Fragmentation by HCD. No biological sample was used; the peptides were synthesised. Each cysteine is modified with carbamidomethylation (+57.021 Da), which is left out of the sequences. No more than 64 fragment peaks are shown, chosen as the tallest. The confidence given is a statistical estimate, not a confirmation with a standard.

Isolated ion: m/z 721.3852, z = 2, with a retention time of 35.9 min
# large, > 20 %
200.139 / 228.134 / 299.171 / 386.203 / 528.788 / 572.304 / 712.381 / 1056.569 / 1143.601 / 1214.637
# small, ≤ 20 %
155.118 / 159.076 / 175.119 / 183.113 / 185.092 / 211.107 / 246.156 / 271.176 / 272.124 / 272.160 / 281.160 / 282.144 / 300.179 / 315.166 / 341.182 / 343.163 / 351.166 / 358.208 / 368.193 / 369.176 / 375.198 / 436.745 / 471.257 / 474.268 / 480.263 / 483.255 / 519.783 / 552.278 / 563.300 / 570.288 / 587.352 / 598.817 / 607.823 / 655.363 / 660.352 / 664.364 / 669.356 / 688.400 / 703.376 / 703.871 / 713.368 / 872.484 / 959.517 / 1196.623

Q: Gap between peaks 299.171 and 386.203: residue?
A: gap=87.032; residue=serine (S); residue mass=87.032

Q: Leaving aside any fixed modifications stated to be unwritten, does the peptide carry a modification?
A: No reportable modification.

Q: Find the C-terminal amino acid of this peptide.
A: Residue: arginine (R).

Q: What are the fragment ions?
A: 1056.569 [y10], 228.134 [b2], 386.203 [b4], 299.171 [b3], 1143.601 [y11], 200.139 [a2], 1214.637 [y12], 528.788 [y10(2+)], 572.304 [y11(2+)], 712.381 [precursor-H2O(2+)], 872.484 [y8], 368.193 [b4-H2O], 598.817 [y12-H2O(2+)], 959.517 [y9], 607.823 [y12(2+)], 282.144 [b3-NH3], 369.176 [b4-NH3], 375.198 [y3], 436.745 [y8(2+)], 246.156 [y2], 159.076 [int AS], 271.176 [a3], 281.160 [b3-H2O], 570.288 [b6], 358.208 [a4], 474.268 [y4], 185.092 [int SP], 563.300 [y11-H2O(2+)], 211.107 [b2-NH3], 480.263 [y9(2+)], 1196.623 [b12], 664.364 [y13(2+)], 587.352 [y5], 272.160 [int LAS], 552.278 [b6-H2O], 343.163 [int ASPS], 483.255 [b5], 519.783 [y10-H2O(2+)], 688.400 [y6], 175.119 [y1], 471.257 [y9-H2O(2+)], 272.124 [int SPS], 655.363 [y13-H2O(2+)]

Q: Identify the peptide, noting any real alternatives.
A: NLASPSPSTLVEAR (99%)

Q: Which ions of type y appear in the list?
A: y1, y2, y3, y4, y5, y6, y8, y9, y10, y11, y12 and y13.

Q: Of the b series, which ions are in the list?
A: b2, b3, b4, b5, b6 and b12.

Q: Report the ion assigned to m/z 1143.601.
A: What appears at m/z 1143.601 is y11, namely the last 11 residues (SPSPSTLVEAR), charge 1+.